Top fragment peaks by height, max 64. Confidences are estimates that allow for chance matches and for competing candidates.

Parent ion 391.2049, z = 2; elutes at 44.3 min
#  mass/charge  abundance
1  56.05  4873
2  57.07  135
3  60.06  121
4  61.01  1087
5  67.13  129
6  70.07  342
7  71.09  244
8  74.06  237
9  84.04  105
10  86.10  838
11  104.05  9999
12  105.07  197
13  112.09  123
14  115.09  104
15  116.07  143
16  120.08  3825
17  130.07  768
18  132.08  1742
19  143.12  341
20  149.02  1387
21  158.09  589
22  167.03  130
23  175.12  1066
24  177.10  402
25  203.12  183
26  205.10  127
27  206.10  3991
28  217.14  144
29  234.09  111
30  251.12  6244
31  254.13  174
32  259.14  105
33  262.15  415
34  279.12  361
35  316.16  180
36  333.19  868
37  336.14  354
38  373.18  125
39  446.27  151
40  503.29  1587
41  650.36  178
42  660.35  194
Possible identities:
#1 MFGIGTR [almost certain, 99%]
Theoretical neutral mass: 780.3952 Da; Backbone bonds with an ion: 5 of 6; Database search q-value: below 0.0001; Source protein: Cell shape-determining protein MreB (mreB, A0A0B6ALH1); Neutral mass: 780.395 Da; Residues the ladder does not order: G5-T6
Peaks accounted for: imm T 74.06, imm L/I 86.10, imm M 104.05, imm R-NH3 112.09, imm F 120.08, y1-NH3 158.09, y1 175.12, internal FG-CO 177.10, internal FG 205.10, a2 251.12, y2-NH3 259.14, b2 279.12, y3-NH3 316.16, y3 333.19, b3 336.14, y4 446.27, y5 503.29, y6 650.36

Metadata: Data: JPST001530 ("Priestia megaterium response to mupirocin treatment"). Sample species: Priestia megaterium NBRC 15308 = ATCC 14581. Recorded for this sample: strain: NBRC 15308 (ATCC 14581). The peptides come from proteins digested with trypsin. The instrument used was Q Exactive.